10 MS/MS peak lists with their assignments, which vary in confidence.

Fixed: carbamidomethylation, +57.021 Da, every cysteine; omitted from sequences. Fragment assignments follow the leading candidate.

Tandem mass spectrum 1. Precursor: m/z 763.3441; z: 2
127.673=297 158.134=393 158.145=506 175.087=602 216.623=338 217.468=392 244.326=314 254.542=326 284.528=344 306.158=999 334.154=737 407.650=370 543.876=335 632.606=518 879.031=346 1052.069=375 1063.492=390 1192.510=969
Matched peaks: 1063.492 y10; 1192.510 y11; 334.154 b2; 306.158 a2
First choice: FWETDESSKDGPK (confidence 60%)

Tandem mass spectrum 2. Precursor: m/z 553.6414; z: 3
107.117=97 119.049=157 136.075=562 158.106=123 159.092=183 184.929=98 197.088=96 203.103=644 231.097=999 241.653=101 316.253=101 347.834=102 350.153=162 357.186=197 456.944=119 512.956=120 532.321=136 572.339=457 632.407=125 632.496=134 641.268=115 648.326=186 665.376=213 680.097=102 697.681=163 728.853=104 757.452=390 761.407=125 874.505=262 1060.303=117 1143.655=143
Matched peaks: 648.326 y5; 761.407 y6; 874.505 y7; 1143.655 y10; 572.339 y10^2; 665.376 y11^2; 231.097 b2; 203.103 a2; 159.092 imm(W)
First choice: TEVWGLVLLSEEKR (confidence 90%)

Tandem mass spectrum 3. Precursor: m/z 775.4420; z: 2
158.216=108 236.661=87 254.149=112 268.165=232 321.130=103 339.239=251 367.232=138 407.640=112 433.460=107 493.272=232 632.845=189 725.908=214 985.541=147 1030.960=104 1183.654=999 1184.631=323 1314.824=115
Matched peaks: 985.541 y8; 493.272 y8^2; 1183.654 y10; 725.908 y13^2; 254.149 b3; 367.232 b4; 339.239 a4; 268.165 internal-PGL
First choice: VPGLPTPIENMILR (confidence 90%)

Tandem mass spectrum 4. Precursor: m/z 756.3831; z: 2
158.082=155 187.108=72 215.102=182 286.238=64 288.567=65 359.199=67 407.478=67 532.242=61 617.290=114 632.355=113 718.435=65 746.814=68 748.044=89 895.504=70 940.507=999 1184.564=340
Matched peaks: 359.199 y3; 617.290 y5; 940.507 y8; 1184.564 y10; 215.102 b2; 187.108 a2
First choice: DVIDEPIIEEPSR (confidence 90%)

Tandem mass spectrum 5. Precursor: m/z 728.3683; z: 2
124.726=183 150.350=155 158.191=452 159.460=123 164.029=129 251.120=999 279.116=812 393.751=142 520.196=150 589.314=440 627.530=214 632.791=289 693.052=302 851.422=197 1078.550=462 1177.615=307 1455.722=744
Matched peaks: 851.422 y7; 1078.550 y10; 1177.615 y11; 589.314 y11^2; 279.116 b2; 251.120 a2; 1455.722 prec
First choice: MFVGGLSWDTSKK (confidence 90%)

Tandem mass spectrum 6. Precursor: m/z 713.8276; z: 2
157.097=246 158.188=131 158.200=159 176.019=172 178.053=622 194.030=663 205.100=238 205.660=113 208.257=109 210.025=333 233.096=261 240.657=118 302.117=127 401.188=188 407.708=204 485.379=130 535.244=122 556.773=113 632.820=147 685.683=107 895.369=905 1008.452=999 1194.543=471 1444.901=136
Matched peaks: 895.369 y7; 1008.452 y8; 1194.543 y10; 233.096 b2; 302.117 b3-H2O; 401.188 b4-H2O; 205.100 a2
First choice: TMSVLSCICEAR (confidence 90%)

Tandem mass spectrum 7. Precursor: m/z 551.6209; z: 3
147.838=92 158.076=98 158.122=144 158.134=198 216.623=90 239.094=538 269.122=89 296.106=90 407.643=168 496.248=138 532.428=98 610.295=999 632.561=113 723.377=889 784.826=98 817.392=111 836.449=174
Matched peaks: 496.248 y4; 610.295 y5; 723.377 y6; 836.449 y7; 817.392 b7
First choice: MQLMELAILNGTYR (confidence 90%)

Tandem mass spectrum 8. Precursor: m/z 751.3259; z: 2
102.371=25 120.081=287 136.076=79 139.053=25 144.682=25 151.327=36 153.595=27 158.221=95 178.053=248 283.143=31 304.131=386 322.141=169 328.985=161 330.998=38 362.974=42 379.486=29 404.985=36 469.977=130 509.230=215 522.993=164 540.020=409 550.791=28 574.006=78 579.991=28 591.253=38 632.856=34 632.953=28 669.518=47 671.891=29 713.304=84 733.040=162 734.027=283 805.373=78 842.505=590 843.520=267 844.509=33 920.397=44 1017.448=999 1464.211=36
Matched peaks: 805.373 y8; 920.397 y9; 1017.448 y10; 509.230 y10^2; 322.141 b3; 304.131 b3-H2O; 120.081 imm(F); 136.076 imm(Y)
First choice: SSFYPDGGDQETAK (confidence 90%)

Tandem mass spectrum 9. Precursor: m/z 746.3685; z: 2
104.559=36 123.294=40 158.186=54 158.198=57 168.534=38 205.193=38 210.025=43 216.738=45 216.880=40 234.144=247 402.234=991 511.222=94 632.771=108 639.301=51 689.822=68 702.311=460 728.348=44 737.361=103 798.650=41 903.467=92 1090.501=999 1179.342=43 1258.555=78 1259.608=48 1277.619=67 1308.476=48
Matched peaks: 234.144 y2; 402.234 y4; 903.467 y8; 639.301 y11^2; 689.822 y12^2; 1090.501 b9; 737.361 prec-H2O^2
First choice: LTDCVVMRDPASK (confidence 90%)

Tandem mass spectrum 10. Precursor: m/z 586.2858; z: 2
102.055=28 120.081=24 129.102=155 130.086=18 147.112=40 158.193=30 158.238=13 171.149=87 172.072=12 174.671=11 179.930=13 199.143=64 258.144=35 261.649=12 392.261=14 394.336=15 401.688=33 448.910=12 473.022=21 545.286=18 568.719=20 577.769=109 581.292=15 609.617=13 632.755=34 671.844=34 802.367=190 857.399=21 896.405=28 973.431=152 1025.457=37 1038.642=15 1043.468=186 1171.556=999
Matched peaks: 147.112 y1; 581.292 y5; 857.399 y7; 1043.468 y9; 896.405 b8; 1025.457 b9; 129.102 y1-H2O; 130.086 y1-NH3; 258.144 y2-H2O; 577.769 prec-NH3^2; 1171.556 prec; 102.055 imm(E); 120.081 imm(F)
First choice: KGEFETGFEK (confidence 90%)

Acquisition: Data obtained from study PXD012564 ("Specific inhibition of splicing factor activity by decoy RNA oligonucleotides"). Sample species: Homo sapiens. Peptides were produced with trypsin as the protease. Analysis was carried out on Q Exactive. Fragment m/z values are singly charged equivalents where a charge could be assigned, and as recorded otherwise.